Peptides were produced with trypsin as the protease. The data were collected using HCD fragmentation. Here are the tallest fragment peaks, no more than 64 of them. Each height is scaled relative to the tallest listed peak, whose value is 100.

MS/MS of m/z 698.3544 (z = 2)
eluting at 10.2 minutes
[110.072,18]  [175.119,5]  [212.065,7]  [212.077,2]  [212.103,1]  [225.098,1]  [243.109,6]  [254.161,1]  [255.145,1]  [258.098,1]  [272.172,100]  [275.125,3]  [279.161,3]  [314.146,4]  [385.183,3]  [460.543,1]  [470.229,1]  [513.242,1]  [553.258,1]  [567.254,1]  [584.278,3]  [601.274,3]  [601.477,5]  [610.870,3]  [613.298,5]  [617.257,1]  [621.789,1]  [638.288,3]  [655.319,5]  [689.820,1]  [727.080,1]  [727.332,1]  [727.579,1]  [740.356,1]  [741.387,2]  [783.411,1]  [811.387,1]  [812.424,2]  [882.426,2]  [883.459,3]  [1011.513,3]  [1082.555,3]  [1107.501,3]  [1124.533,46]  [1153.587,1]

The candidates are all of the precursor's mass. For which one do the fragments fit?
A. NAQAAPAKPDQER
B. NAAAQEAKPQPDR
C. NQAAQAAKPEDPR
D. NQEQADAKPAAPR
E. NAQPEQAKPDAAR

Answer: C

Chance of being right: 0.99
Labelled peaks:
175.119 → y1 +R
272.172 → y2 +P
613.298 → y5 +PED
741.387 → y6 +K
812.424 → y7 +A
883.459 → y8 +A
1011.513 → y9 +Q
1082.555 → y10 +A
1153.587 → y11 +A
243.109 → b2 +NQ
314.146 → b3 +A
385.183 → b4 +A
513.242 → b5 +Q
584.278 → b6 +A
655.319 → b7 +A
783.411 → b8 +K
1124.533 → b11 +PED
254.161 → y2-H2O
255.145 → y2-NH3
225.098 → b2-H2O
567.254 → b6-NH3
638.288 → b7-NH3
1107.501 → b11-NH3